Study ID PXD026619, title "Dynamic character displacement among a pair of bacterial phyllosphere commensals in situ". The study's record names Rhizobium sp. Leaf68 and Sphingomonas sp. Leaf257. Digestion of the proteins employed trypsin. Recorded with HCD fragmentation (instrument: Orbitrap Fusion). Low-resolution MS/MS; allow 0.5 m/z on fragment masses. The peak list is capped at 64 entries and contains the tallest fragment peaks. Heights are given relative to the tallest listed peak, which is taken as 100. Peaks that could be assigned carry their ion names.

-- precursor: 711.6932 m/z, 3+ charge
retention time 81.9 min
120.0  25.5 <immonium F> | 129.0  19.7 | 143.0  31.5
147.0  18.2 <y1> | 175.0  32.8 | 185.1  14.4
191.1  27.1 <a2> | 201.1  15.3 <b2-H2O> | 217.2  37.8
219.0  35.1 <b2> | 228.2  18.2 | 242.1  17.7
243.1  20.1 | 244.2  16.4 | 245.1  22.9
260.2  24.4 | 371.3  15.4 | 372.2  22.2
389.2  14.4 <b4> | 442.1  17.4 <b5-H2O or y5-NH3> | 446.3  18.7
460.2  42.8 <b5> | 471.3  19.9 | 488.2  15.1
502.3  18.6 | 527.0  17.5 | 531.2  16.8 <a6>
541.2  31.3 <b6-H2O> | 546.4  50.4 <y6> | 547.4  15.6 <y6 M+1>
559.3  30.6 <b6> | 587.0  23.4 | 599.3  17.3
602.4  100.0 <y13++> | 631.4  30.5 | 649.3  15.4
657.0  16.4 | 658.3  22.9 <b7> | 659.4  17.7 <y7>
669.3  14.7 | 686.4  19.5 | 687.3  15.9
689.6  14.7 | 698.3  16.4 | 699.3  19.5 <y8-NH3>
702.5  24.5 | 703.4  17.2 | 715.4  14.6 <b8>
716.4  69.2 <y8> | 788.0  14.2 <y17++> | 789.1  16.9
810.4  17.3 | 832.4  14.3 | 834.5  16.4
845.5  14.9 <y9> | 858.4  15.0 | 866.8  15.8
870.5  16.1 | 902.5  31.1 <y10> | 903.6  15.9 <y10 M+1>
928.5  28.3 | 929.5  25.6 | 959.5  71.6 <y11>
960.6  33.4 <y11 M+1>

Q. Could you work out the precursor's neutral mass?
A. 2132.058 Da, calculated as (m/z − 1.00728) × 3.

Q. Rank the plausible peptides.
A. SMIGAVVGSQPFGGEGLSGTGPK
Reliability: confident, 99%

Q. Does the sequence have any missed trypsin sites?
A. None were missed.